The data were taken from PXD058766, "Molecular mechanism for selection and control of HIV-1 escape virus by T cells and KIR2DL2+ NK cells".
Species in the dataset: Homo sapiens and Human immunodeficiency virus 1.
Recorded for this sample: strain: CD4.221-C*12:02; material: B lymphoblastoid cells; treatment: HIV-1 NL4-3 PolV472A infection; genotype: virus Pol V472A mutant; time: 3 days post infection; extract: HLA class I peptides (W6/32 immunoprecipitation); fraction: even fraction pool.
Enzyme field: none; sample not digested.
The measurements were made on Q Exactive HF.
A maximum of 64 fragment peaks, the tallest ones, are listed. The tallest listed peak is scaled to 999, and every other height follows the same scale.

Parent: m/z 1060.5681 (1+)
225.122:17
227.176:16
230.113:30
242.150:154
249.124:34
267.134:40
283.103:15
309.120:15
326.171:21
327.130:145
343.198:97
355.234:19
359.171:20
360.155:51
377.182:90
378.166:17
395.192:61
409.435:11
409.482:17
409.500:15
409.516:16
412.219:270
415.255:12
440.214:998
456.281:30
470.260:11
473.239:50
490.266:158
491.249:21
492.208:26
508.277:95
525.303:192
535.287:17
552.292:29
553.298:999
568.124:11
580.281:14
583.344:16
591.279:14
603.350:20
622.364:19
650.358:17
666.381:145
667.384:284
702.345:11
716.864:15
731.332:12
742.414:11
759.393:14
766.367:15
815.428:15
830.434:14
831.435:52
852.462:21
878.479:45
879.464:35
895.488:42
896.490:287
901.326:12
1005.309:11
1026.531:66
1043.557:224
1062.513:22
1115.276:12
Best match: [Gln->pyro-Glu]-QTNLILQTF
Confidence: very strong, 99%
Modifications: cyclisation to pyroglutamate on the N-terminus
Theoretical neutral mass: 1059.5601 Da
Bonds covered: 6 of 8
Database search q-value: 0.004
Source protein: Programmed cell death protein 10 (PDCD10, Q9BUL8)
Order not shown by the fragments: Q1-N3
Assigned peaks:
225.122:17 = n/a
227.176:16 = LI internal
230.113:30 = QT internal
242.150:154 = LQ internal
249.124:34 = y2-H2O
267.134:40 = y2
283.103:15 = n/a
309.120:15 = n/a
326.171:21 = n/a
327.130:145 = b3
343.198:97 = LQT internal
355.234:19 = ILQ internal
359.171:20 = n/a
360.155:51 = n/a
377.182:90 = y3-H2O
378.166:17 = n/a
395.192:61 = y3
409.435:11 = n/a
409.482:17 = n/a
409.500:15 = n/a
409.516:16 = n/a
412.219:270 = a4
415.255:12 = n/a
440.214:998 = b4
456.281:30 = ILQT internal
470.260:11 = n/a
473.239:50 = n/a
490.266:158 = y4-H2O
491.249:21 = y4-NH3
492.208:26 = n/a
508.277:95 = y4
525.303:192 = a5
535.287:17 = b5-H2O
552.292:29 = n/a
553.298:999 = b5
568.124:11 = n/a
580.281:14 = n/a
583.344:16 = n/a
591.279:14 = n/a
603.350:20 = y5-H2O
622.364:19 = n/a
650.358:17 = n/a
666.381:145 = b6
667.384:284 = n/a
702.345:11 = n/a
716.864:15 = n/a
731.332:12 = n/a
742.414:11 = n/a
759.393:14 = n/a
766.367:15 = n/a
815.428:15 = n/a
830.434:14 = n/a
831.435:52 = n/a
852.462:21 = n/a
878.479:45 = n/a
879.464:35 = n/a
895.488:42 = b8
896.490:287 = n/a
901.326:12 = n/a
1005.309:11 = n/a
1026.531:66 = n/a
1043.557:224 = n/a
1062.513:22 = n/a
1115.276:12 = n/a